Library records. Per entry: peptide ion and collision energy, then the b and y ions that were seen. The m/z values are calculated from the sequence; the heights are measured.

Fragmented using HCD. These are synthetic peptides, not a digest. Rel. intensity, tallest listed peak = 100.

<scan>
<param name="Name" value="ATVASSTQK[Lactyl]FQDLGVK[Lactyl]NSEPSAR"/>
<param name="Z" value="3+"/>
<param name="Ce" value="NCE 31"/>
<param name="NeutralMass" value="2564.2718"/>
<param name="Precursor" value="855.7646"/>
<mass>173.092 175.119 215.624 246.156 272.160 333.188 343.198 380.683 430.241 473.746 480.741 517.262 530.275 547.280 558.786 559.283 611.309 615.328 618.309 646.315 668.823 672.841 725.365 736.871 746.368 753.875 760.358 803.410 810.405 903.468 910.463 946.484 960.474 960.489 974.492 1004.005 1059.543 1093.552 1112.048 1116.564 1160.569 1221.611 1229.648 1336.638 1344.675 1449.722 1472.734 1506.743 1605.812 1619.802</mass>
<rel>12 13 1 2 22 5 14 1 100 2 13 4 3 1 2 15 1 3 2 28 2 1 1 1 5 1 57 1 1 1 3 12 55 55 1 1 13 3 1 38 1 1 6 3 8 1 5 1 1 2</rel>
<annotation>"b2" "y1" "y4^2" "y2" "b3" "y3" "b4" "y7^2" "y4" "b9^2" "y8^2" "b6" "y9^2" "b10^2" "y10^2" "y5" "b11^2" "y11^2" "b7" "y6" "b12^2" "y12^2" "b13^2" "y13^2" "b8" "b14^2" "y7" "b15^2" "y14^2" "b16^2" "y15^2" "b9" "y8" "b17^2" "y16^2" "b18^2" "y9" "b10" "y19^2" "y10" "b21^2" "b11" "y11" "b12" "y12" "b13" "y13" "b14" "b15" "y14"</annotation>
</scan>

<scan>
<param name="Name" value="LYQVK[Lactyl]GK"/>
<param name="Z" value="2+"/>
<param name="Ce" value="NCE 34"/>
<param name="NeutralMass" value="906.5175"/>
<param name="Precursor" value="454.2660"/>
<mass>147.113 204.134 277.155 316.192 397.724 404.250 405.213 503.319 631.377 794.441</mass>
<rel>14 33 13 3 1 100 5 58 54 40</rel>
<annotation>"y1" "y2" "b2" "y5^2" "y6^2" "y3" "b3" "y4" "y5" "y6"</annotation>
</scan>

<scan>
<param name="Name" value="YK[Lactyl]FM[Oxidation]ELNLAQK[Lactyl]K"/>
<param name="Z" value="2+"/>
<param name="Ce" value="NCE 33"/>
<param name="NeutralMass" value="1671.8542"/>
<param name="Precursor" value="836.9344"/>
<mass>147.113 347.229 364.187 475.287 511.255 546.325 659.409 773.452 886.536 1015.578 1162.614 1309.682</mass>
<rel>100 65 93 24 45 33 33 34 19 27 24 27</rel>
<annotation>"y1" "y2" "b2" "y3" "b3" "y4" "y5" "y6" "y7" "y8" "y9" "y10"</annotation>
</scan>

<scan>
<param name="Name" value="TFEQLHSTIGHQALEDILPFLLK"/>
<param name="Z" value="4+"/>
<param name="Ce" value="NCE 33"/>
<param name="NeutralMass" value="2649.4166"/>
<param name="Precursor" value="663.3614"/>
<mass>147.113 249.123 260.197 309.205 365.747 373.281 378.166 460.562 506.225 520.349 557.780 617.402 619.309 626.309 690.339 725.857 730.486 756.367 782.399 797.454 801.441 843.570 846.921 904.434 948.035 958.597 960.976 1057.531 1087.640 1114.553 1200.724 1251.612 1271.761</mass>
<rel>14 22 15 20 4 13 6 2 5 11 3 100 5 7 20 19 21 7 10 10 3 7 11 90 5 12 8 3 13 5 13 4 7</rel>
<annotation>"y1" "b2" "y2" "y5^2" "y6^2" "y3" "b3" "b12^3" "b4" "y4" "b10^2" "y5" "b5" "b11^2" "b12^2" "b13^2" "y6" "b6" "b14^2" "y14^2" "y21^3" "y7" "b15^2" "b16^2" "y17^2" "y8" "b17^2" "b9" "y9" "b10" "y10" "b11" "y11"</annotation>
</scan>

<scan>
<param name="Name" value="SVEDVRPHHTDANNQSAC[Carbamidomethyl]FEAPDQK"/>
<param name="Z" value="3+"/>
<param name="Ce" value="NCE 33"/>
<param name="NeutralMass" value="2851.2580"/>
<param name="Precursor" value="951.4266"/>
<mass>147.113 187.108 275.171 390.198 431.177 487.251 529.262 558.288 579.786 637.300 672.818 686.347 687.331 729.840 786.861 834.399 850.890 894.406 920.458 929.925 994.430 1009.940 1057.517 1065.467 1083.967 1147.996 1152.499 1162.017 1183.514 1273.592 1289.554 1344.629</mass>
<rel>10 15 43 10 9 100 10 47 13 42 15 37 17 26 31 11 31 12 65 13 18 20 19 21 7 35 35 7 17 11 8 6</rel>
<annotation>"y1" "b2" "y2" "y3" "b4" "y4" "b9^2" "y5" "b10^2" "b11^2" "b12^2" "b6" "y6" "b13^2" "b14^2" "y7" "b15^2" "b16^2" "b8" "b17^2" "y8" "b18^2" "b9" "y9" "y19^2" "b20^2" "y10" "y20^2" "b21^2" "b11" "b23^2" "b12"</annotation>
</scan>

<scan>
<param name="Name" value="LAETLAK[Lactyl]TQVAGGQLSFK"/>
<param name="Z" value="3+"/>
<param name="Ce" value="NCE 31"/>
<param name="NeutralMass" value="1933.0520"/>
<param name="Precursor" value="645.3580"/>
<mass>147.113 185.128 294.181 311.682 314.171 340.192 368.703 381.213 400.232 404.222 415.219 450.755 494.297 514.785 517.785 528.303 564.319 599.340 622.356 628.348 668.367 679.377 703.886 736.399 799.456 807.436 900.504 906.504 1028.562 1034.563 1127.631 1135.611 1198.668 1335.727 1406.764 1519.848</mass>
<rel>38 46 8 1 18 5 1 26 13 3 24 5 12 1 1 12 5 21 2 8 9 38 2 77 20 100 4 47 8 11 2 12 1 1 2 1</rel>
<annotation>"y1" "b2" "y2" "y5^2" "b3" "y6^2" "y7^2" "y3" "b7^2" "y8^2" "b4" "b8^2" "y4" "b9^2" "y10^2" "b5" "b10^2" "b6" "y5" "b12^2" "y12^2" "y6" "y13^2" "y7" "b7" "y8" "b8" "y9" "b9" "y10" "b10" "y11" "b11" "y12" "y13" "y14"</annotation>
</scan>

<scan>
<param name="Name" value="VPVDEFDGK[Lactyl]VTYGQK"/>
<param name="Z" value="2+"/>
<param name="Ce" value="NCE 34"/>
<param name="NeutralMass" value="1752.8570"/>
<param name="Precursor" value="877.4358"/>
<mass>147.113 197.128 275.171 296.197 332.193 411.224 495.256 540.266 596.304 695.372 802.362 827.902 895.488 952.510 1059.499 1067.537 1214.605 1343.648 1458.675 1557.743 1654.796</mass>
<rel>41 100 8 9 49 19 54 11 73 36 8 17 9 55 12 55 51 23 50 25 7</rel>
<annotation>"y1" "b2" "y2" "b3" "y3" "b4" "y4" "b5" "y5" "y6" "b7" "y14^2" "y7" "y8" "b9" "y9" "y10" "y11" "y12" "y13" "y14"</annotation>
</scan>

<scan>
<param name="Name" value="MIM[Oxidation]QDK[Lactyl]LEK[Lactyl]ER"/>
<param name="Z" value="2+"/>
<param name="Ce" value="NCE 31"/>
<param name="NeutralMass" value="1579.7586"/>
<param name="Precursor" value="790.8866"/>
<mass>175.119 245.132 304.162 392.167 473.764 504.278 520.226 595.307 633.320 668.824 725.366 746.404 835.369 946.520 1061.547 1189.606 1336.641 1449.725</mass>
<rel>100 44 38 58 6 43 7 15 60 19 1 61 3 54 75 87 26 1</rel>
<annotation>"y1" "b2" "y2" "b3" "y6^2" "y3" "b4" "y8^2" "y4" "y9^2" "y10^2" "y5" "b6" "y6" "y7" "y8" "y9" "y10"</annotation>
</scan>

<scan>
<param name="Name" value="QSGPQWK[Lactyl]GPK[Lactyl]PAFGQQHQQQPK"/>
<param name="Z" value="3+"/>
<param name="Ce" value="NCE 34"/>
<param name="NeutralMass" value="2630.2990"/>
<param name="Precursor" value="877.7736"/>
<mass>147.113 216.098 244.166 370.172 372.224 539.773 613.307 628.341 697.352 765.400 797.410 845.937 869.931 874.447 884.426 974.505 1078.539 1225.607 1296.644 1393.697</mass>
<rel>24 20 47 39 20 11 16 13 47 19 14 17 14 29 12 11 38 14 11 100</rel>
<annotation>"y1" "b2" "y2" "b4" "y3" "y9^2" "y10^2" "y5" "y12^2" "y6" "y13^2" "y14^2" "b15^2" "y15^2" "b7" "y16^2" "y9" "y10" "y11" "y12"</annotation>
</scan>

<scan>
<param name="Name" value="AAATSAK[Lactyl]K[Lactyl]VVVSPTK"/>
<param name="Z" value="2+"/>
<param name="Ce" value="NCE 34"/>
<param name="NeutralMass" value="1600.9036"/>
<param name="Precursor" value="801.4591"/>
<mass>143.081 147.113 214.119 248.160 315.166 345.213 432.245 531.314 630.382 673.352 729.451 873.468 929.567 1129.683 1200.720 1287.752 1388.800 1459.837</mass>
<rel>46 21 31 11 15 60 100 30 47 21 49 7 44 39 27 47 14 8</rel>
<annotation>"b2" "y1" "b3" "y2" "b4" "y3" "y4" "y5" "y6" "b7" "y7" "b8" "y8" "y9" "y10" "y11" "y12" "y13"</annotation>
</scan>

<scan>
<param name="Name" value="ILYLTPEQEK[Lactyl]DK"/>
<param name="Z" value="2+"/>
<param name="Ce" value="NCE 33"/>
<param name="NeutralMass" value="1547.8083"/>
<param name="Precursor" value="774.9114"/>
<mass>147.113 227.175 262.140 390.239 462.256 473.230 503.323 523.754 591.298 604.370 661.827 719.357 848.400 945.452 1046.500 1159.584 1322.647 1435.731</mass>
<rel>3 42 2 24 11 10 2 5 7 1 1 10 6 100 46 19 21 2</rel>
<annotation>"y1" "b2" "y2" "b3" "y3" "y7^2" "b4" "y8^2" "y4" "b5" "y10^2" "y5" "y6" "y7" "y8" "y9" "y10" "y11"</annotation>
</scan>

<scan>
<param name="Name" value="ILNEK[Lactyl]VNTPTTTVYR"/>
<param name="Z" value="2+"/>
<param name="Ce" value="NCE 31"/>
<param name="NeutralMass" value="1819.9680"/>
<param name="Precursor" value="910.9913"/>
<mass>175.119 227.175 338.182 341.218 437.251 470.261 538.298 541.298 576.306 639.346 670.377 676.364 740.394 740.886 742.404 769.445 837.446 883.488 938.494 984.536 1052.537 1151.605 1351.722 1480.764 1594.807 1646.864 1707.891</mass>
<rel>15 23 17 13 6 18 8 1 1 8 15 3 5 1 1 6 93 2 28 2 100 75 22 11 10 1 1</rel>
<annotation>"y1" "b2" "y2" "b3" "y3" "b4" "y4" "b9^2" "y10^2" "y5" "b5" "y11^2" "y6" "y12^2" "b13^2" "b6" "y7" "b7" "y8" "b8" "y9" "y10" "y11" "y12" "y13" "b14" "y14"</annotation>
</scan>

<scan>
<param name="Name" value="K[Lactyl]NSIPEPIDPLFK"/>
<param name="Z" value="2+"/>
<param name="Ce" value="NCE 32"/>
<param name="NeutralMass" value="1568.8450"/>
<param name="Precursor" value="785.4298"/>
<mass>147.113 294.181 315.166 402.198 407.265 415.245 504.318 515.282 528.292 584.834 619.345 628.350 685.372 732.429 741.378 829.482 838.430 951.515 958.524 1055.577 1168.661 1255.693 1369.736</mass>
<rel>8 14 82 72 3 5 83 7 1 1 15 3 1 1 1 26 1 2 4 100 5 8 1</rel>
<annotation>"y1" "y2" "b2" "b3" "y3" "y7^2" "y4" "b4" "y9^2" "y10^2" "y5" "y11^2" "y12^2" "y6" "b6" "y7" "b7" "b8" "y8" "y9" "y10" "y11" "y12"</annotation>
</scan>

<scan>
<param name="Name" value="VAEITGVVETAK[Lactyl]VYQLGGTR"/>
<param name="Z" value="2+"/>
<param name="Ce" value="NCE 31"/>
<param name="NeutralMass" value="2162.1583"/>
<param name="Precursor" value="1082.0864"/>
<mass>171.113 175.119 276.167 300.155 333.188 390.210 413.239 503.294 514.287 571.309 631.352 670.377 685.382 769.445 794.416 893.484 898.488 944.507 999.536 1093.600 1164.637 1265.685 1369.757 1394.727 1493.796 1592.864 1649.886 1750.933</mass>
<rel>100 30 9 81 9 35 11 15 6 21 25 43 2 9 37 23 4 1 3 14 37 36 2 33 82 11 13 12</rel>
<annotation>"b2" "y1" "y2" "b3" "y3" "y4" "b4" "y5" "b5" "b6" "y6" "b7" "b13^2" "b8" "y7" "y8" "b9" "b18^2" "b10" "y9" "y10" "y11" "b13" "y12" "y13" "y14" "y15" "y16"</annotation>
</scan>